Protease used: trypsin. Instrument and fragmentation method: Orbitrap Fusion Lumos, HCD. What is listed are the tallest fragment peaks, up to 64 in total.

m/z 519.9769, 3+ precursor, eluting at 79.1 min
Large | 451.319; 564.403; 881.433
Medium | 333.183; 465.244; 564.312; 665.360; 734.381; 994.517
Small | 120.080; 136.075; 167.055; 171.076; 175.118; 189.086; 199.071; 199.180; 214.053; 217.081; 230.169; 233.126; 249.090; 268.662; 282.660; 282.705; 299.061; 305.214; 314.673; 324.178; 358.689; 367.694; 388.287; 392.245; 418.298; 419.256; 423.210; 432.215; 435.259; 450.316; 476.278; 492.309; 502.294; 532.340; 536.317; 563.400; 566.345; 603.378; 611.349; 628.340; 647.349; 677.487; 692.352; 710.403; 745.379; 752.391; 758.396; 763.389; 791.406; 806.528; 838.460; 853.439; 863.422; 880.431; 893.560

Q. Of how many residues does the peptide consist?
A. 8 residues long.

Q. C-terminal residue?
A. K (lysine).

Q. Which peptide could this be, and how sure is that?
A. (tmtpro)-C(cam)VTSELLK(tmtpro)
Chance of being right: 99%
Close rivals: n/a

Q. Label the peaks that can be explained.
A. y1 (451.319) | y2 (564.403) | y2 2+ (282.705) | y3 (677.487) | y4 (806.528) | y5 (893.560) | b1 (465.244) | b2 (564.312) | b3 (665.360) | b4 (752.391) | b5 (881.433) | b6 (994.517) | b3-H2O (647.349) | b4-H2O (734.381) | b5-H2O (863.422) | a2 (536.317) | a5 (853.439) | int(TS-H2O) (171.076) | int(TS) (189.086) | int(SE-H2O) (199.071) | int(SE) (217.081) | intact tag (305.214)